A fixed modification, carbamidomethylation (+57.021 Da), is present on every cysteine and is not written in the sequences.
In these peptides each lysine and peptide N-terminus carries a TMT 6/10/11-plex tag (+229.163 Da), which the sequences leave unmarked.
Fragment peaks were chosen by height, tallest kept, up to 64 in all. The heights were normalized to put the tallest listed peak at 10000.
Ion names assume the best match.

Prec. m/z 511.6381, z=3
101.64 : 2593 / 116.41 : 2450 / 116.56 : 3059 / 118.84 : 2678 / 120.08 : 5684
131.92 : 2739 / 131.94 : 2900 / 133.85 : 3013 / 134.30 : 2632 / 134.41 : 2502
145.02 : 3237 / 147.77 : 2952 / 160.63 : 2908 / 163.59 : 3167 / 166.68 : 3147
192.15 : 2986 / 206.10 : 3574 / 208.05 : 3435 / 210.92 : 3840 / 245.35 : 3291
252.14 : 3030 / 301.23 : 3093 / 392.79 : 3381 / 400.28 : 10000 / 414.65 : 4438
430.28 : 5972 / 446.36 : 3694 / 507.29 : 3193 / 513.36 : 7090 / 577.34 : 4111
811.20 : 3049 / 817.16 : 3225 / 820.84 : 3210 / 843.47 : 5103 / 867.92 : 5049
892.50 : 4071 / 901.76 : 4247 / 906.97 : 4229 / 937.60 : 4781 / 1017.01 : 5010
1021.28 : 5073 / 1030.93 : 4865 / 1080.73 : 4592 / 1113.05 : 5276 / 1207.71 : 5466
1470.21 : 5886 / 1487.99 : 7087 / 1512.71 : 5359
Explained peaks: 430.28 [y(4)] | 577.34 [y(5) +F] | 892.50 [y(8) +SDL] | 400.28 [b(2) +LG] | 513.36 [b(3) +I] | 843.47 [b(6) +QSD] | 120.08 [Imm-F]
Rank 1: LGIQSDLFALAR (99%)
Modified residues: only the fixed ones | Mass error: -0.0 ppm | Bond coverage: 6 of 11 | Protein's organism: Mytilus galloprovincialis | Measured neutral mass: 1531.892 Da

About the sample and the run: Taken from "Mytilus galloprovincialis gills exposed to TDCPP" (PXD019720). Sample: Mytilus galloprovincialis. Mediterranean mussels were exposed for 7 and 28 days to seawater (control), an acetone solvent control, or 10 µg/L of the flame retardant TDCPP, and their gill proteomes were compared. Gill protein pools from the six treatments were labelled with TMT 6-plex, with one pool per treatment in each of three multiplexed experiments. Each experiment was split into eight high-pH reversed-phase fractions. Sample details: run type: fraction series; material: gills; mixed conditions: control, solvent control (acetone) and TDCPP 10 µg/L at 7 and 28 days; extract: high pH reversed-phase peptide fraction; fraction: fraction 7. Peptides were produced with trypsin as the protease. Instrument: LTQ Orbitrap Elite.